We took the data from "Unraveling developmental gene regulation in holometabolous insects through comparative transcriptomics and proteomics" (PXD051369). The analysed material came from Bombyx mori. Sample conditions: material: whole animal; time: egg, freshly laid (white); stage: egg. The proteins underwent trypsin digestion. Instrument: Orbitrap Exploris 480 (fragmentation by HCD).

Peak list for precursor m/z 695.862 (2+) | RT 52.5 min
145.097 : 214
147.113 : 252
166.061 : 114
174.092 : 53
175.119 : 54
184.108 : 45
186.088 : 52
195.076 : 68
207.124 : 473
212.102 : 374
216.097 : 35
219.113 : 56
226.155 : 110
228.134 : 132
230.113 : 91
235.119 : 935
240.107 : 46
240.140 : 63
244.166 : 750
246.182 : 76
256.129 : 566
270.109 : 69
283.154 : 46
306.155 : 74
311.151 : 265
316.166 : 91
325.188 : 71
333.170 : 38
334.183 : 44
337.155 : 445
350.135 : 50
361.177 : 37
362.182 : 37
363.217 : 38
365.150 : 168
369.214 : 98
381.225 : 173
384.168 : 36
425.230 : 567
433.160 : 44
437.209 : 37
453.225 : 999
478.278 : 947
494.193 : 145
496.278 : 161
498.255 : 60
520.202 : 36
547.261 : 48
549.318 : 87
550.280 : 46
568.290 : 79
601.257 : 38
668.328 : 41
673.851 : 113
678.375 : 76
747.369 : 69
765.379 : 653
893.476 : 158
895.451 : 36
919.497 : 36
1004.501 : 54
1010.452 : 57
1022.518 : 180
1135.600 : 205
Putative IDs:
  [Delta:H(2)C(2)]-TQIEKPGDYSVK | 90%
Modified residues: an acetaldehyde adduct on the N-terminus
Intensity explained: 25%
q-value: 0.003
Order not fixed by the main ion series: T1-Q2, G7-D8, Y9-S10
Labelled peaks:
145.097 : 214 (?)
147.113 : 252 (y1)
166.061 : 114 (?)
174.092 : 53 (?)
175.119 : 54 (?)
184.108 : 45 (?)
186.088 : 52 (?)
195.076 : 68 (?)
207.124 : 473 (?)
212.102 : 374 (?)
216.097 : 35 (?)
219.113 : 56 (?)
226.155 : 110 (?)
228.134 : 132 (a2)
230.113 : 91 (?)
235.119 : 935 (?)
240.107 : 46 (?)
240.140 : 63 (?)
244.166 : 750 (?)
246.182 : 76 (y2)
256.129 : 566 (b2)
270.109 : 69 (internal PGD)
283.154 : 46 (?)
306.155 : 74 (?)
311.151 : 265 (?)
316.166 : 91 (?)
325.188 : 71 (?)
333.170 : 38 (?)
334.183 : 44 (?)
337.155 : 445 (?)
350.135 : 50 (?)
361.177 : 37 (?)
362.182 : 37 (?)
363.217 : 38 (?)
365.150 : 168 (?)
369.214 : 98 (b3)
381.225 : 173 (?)
384.168 : 36 (?)
425.230 : 567 (?)
433.160 : 44 (?)
437.209 : 37 (?)
453.225 : 999 (?)
478.278 : 947 (?)
494.193 : 145 (?)
496.278 : 161 (y4)
498.255 : 60 (b4)
520.202 : 36 (internal PGDYS)
547.261 : 48 (?)
549.318 : 87 (?)
550.280 : 46 (?)
568.290 : 79 (?)
601.257 : 38 (?)
668.328 : 41 (y6)
673.851 : 113 (?)
678.375 : 76 (?)
747.369 : 69 (y7-H2O)
765.379 : 653 (y7)
893.476 : 158 (y8)
895.451 : 36 (b8)
919.497 : 36 (?)
1004.501 : 54 (y9-H2O)
1010.452 : 57 (?)
1022.518 : 180 (y9)
1135.600 : 205 (y10)